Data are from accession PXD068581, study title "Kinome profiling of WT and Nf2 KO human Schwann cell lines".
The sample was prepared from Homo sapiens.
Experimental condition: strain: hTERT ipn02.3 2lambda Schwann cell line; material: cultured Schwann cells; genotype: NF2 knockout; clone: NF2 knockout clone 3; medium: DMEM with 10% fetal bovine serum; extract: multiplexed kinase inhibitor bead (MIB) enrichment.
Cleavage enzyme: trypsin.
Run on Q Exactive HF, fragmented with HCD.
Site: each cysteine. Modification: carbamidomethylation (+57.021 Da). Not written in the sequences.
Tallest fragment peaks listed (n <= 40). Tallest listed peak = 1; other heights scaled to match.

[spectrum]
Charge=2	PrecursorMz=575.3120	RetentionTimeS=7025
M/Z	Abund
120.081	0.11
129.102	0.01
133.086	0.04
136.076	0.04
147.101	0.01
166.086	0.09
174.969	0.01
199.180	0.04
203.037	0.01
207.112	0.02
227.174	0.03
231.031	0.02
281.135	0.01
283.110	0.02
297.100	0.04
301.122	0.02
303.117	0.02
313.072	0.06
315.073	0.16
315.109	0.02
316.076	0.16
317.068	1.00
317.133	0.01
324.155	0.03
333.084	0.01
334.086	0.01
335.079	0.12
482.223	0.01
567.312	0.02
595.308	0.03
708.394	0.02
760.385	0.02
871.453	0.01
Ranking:
1. LLYPPETGLF (75%)
Peak assignments:
immonium F 120.081
y1 166.086
immonium Y 136.076
a2 199.180
b2 227.174
y7 760.385
b8 871.453